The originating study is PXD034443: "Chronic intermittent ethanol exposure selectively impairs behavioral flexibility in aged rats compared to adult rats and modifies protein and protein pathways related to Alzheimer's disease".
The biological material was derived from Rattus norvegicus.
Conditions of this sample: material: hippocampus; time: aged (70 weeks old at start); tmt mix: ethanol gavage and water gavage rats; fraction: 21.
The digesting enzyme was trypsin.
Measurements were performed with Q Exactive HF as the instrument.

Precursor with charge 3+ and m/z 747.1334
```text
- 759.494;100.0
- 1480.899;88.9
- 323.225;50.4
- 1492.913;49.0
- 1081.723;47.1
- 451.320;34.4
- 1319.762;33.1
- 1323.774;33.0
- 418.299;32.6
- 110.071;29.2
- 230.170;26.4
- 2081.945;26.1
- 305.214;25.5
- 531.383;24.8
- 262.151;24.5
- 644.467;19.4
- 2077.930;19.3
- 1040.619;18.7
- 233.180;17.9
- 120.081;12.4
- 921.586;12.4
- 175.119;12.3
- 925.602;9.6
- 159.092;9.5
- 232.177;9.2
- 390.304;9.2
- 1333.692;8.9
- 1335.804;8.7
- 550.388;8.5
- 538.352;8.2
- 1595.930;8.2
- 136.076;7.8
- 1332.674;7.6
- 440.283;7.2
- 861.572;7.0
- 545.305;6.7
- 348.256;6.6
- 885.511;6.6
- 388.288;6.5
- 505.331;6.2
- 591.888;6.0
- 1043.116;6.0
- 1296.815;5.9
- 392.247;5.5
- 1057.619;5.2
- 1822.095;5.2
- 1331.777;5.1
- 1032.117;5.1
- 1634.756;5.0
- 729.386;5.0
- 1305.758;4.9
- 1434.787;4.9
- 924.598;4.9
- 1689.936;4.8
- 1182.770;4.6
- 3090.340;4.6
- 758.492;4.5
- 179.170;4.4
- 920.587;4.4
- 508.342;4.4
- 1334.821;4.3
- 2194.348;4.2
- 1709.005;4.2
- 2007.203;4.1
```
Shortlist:
1. [TMTpro]-LLLETYLPSK[TMTpro]K[TMTpro] plus a sodium ion in place of a proton (+21.982 Da), site not determined - 0.40
Observed mass: 2238.378 Da
Interpreted peaks:
m/z 136.076: imm. Y
m/z 305.214: intact tag
m/z 390.304: a1
m/z 418.299: b1
m/z 451.320: y1
m/z 531.383: b2
m/z 644.467: b3
m/z 1595.930: y8
m/z 1709.005: y9
m/z 1822.095: y10